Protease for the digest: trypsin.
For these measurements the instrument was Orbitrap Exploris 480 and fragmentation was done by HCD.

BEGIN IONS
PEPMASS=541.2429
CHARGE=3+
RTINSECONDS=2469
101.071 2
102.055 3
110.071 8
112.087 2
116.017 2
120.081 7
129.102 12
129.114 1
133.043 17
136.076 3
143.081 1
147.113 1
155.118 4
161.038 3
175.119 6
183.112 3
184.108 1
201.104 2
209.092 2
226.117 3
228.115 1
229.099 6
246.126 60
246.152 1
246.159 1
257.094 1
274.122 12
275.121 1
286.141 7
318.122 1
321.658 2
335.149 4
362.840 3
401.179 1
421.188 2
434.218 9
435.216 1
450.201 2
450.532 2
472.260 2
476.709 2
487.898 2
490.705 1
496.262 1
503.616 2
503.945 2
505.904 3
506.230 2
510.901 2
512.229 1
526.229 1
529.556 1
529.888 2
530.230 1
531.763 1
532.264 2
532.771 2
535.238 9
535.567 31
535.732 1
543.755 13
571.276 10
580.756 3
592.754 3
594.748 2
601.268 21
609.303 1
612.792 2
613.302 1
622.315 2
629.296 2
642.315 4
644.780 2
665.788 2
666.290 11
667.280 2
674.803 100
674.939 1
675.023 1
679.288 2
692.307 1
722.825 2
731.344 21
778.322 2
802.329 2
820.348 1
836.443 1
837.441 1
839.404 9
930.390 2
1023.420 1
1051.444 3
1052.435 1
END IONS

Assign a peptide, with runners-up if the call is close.
C(+57.02)LFDRQC(+57.02)AHVC(+57.02)R - very strong, 99%

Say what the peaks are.
y1 +R at 175.119; y2 +C(+57.02) at 335.149; y3 +V at 434.218; y4 +H at 571.276; y4²⁺ at 286.141; y5 +A at 642.315; y5²⁺ at 321.658; y7 +QC(+57.02) at 930.390; y8²⁺ +R at 543.755; y9²⁺ +D at 601.268; y9³⁺ at 401.179; y10²⁺ +F at 674.803; y10³⁺ at 450.201; y11²⁺ +L at 731.344; y11³⁺ at 487.898; b2 +C(+57.02)L at 274.122; b3 +F at 421.188; b5 +DR at 692.307; b7²⁺ +QC(+57.02) at 490.705; b8 +A at 1051.444; b8²⁺ at 526.229; b9²⁺ +H at 594.748; y2-NH3 at 318.122; y9-NH3²⁺ at 592.754; y10-H2O²⁺ at 665.788; y10-NH3²⁺ at 666.290; y11-NH3²⁺ at 722.825; a1 at 133.043; a2 at 246.126; prec-H2O³⁺ at 535.238; prec-NH3³⁺ at 535.567; Q immonium at 101.071; H immonium at 110.071; R-NH3 immonium at 112.087; F immonium at 120.081; R immonium at 129.114; y10³⁺ iso1 at 450.532